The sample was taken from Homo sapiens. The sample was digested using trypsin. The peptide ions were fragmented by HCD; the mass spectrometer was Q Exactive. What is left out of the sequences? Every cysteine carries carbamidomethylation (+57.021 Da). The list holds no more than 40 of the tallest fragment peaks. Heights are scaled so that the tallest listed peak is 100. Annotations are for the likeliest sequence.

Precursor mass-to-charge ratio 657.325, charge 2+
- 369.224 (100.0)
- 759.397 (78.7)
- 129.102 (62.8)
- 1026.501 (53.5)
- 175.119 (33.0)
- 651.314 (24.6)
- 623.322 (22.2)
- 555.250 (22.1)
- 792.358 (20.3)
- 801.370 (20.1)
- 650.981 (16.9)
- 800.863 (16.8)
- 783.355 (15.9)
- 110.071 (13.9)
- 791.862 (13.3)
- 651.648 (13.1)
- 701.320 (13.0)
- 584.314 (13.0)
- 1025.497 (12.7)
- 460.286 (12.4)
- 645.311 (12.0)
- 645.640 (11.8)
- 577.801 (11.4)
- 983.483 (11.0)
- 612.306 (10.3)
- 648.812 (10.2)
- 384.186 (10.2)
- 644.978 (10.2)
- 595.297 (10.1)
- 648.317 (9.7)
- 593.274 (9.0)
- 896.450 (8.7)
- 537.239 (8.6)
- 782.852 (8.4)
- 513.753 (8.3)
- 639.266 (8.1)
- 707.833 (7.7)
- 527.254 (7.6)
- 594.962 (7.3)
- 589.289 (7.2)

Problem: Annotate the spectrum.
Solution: 175.119 = y(1)+, 460.286 = y(4)+, 759.397 = y(7)+, 896.450 = y(8)+, 983.483 = y(9)+, 593.274 = y(11)++, 555.250 = b(5)+, 645.311 = y(6)-NH3+, 537.239 = b(5)-H2O+, 527.254 = a(5)+, 648.317 = parent-H2O++, 648.812 = parent-NH3++, 110.071 = Imm-H

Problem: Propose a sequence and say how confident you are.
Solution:
1) KSDSHPSDALTR [99%]